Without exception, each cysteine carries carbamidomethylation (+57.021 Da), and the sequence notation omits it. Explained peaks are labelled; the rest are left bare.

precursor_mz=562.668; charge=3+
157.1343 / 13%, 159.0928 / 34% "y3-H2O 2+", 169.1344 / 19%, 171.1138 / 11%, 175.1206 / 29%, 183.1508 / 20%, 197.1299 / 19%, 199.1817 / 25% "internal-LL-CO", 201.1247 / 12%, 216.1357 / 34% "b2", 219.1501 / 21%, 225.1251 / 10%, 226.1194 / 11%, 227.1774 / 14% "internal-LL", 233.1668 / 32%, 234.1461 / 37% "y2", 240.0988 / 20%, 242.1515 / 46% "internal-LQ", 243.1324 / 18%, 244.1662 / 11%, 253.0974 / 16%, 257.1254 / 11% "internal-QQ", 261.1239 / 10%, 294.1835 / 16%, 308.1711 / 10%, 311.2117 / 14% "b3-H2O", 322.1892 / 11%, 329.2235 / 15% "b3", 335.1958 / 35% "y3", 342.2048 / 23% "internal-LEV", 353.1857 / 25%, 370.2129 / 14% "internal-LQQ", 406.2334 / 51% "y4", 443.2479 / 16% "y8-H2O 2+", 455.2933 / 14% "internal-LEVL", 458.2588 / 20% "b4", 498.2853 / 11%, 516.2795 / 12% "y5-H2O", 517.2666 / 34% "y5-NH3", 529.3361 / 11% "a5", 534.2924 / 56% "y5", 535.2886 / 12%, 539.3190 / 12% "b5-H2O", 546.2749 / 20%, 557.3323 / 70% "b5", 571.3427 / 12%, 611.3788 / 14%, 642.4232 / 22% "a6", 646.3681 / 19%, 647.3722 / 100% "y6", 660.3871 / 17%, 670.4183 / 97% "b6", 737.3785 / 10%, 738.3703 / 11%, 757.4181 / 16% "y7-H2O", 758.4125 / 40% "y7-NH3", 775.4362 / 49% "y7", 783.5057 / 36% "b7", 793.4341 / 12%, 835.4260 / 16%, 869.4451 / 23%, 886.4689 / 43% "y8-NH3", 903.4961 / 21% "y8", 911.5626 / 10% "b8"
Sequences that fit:
1. SKLEVLLQQLQATSK (99%)
PTMs: none
Calculated monoisotopic mass: 1684.9723 Da
Bonds covered: 12 of 14
Protein: Perilipin (692833, Q2F665)
Residues: 321-335
Measured neutral mass: 1684.982 Da
Order taken from the database: S1-K2, S14-K15

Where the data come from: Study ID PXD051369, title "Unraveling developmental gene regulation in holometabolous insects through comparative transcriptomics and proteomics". The sample originates from Bombyx mori. Sample details: material: whole animal; time: egg, freshly laid (white); stage: egg. The digestion used trypsin. Instrument: Orbitrap Exploris 480 (fragmentation by HCD).